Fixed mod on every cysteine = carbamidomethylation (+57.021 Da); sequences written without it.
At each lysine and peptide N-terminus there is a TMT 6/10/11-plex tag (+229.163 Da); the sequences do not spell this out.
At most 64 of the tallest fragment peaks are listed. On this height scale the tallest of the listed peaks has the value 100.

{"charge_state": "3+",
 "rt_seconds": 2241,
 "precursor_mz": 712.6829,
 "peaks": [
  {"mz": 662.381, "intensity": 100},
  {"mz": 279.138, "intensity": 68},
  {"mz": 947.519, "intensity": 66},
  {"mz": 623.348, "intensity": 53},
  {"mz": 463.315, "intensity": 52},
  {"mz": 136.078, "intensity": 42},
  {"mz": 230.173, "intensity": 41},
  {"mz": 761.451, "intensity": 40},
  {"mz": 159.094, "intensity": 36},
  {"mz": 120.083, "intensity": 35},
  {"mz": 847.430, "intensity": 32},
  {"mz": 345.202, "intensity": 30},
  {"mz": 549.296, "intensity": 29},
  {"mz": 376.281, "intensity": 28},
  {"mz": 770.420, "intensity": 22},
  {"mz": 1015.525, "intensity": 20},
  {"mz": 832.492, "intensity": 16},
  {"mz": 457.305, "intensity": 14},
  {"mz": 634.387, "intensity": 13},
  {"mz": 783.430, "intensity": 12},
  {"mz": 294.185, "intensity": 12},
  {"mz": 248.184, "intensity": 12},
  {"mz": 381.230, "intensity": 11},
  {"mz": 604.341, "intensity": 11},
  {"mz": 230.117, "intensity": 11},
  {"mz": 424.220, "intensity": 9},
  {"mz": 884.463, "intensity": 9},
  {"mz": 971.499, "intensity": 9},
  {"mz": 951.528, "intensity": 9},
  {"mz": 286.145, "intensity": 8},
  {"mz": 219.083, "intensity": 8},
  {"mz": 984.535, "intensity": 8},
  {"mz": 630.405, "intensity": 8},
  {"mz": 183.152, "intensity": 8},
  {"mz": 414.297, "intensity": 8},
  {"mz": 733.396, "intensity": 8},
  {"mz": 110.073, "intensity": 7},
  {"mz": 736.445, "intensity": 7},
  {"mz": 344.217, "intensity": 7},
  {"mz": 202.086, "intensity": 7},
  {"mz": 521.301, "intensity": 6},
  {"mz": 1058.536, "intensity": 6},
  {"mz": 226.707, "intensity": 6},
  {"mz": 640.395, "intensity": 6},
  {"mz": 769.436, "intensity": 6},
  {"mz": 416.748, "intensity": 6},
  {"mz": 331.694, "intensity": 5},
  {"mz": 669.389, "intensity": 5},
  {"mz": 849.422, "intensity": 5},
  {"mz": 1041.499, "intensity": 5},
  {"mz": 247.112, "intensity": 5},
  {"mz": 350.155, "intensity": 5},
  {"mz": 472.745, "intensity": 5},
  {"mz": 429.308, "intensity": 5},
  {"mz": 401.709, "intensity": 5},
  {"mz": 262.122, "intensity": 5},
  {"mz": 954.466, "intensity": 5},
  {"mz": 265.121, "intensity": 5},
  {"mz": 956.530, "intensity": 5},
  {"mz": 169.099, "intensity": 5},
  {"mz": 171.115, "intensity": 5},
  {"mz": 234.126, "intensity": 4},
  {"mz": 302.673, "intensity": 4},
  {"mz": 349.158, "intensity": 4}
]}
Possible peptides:
1) NIM(+15.99)ENPAWYTQYTPY (near certain, 99%)
Modified residues: oxidation on M3; Chemical formula: C96[13C]4H139N20[15N]O29S; Precursor mass error: +18.5 ppm; Share of listed intensity explained: 29%; Cleavages seen: 6 of 14; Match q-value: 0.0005; Order not shown by the fragments: E4-N5, P6-A7, W8-T13, P14-Y15
Ion assignments: 279.138 is y2+ | 136.078 is imm(Y) | 230.173 is tag ion | 159.094 is imm(W) | 847.430 is b5+ | 1015.525 is b7+ | 457.305 is b2+ | 783.430 is b5-CH4SO+ | 604.341 is b3+ | 951.528 is b7-CH4SO+ | 344.217 is b1+ | 669.389 is b4-CH4SO+ | 429.308 is a2+

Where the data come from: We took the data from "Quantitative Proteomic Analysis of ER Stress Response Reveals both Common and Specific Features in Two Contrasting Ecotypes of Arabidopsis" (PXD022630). The sample is from Arabidopsis thaliana. The sample: material: whole seedlings. The proteins had been digested by trypsin. Acquisition: HCD on Q Exactive.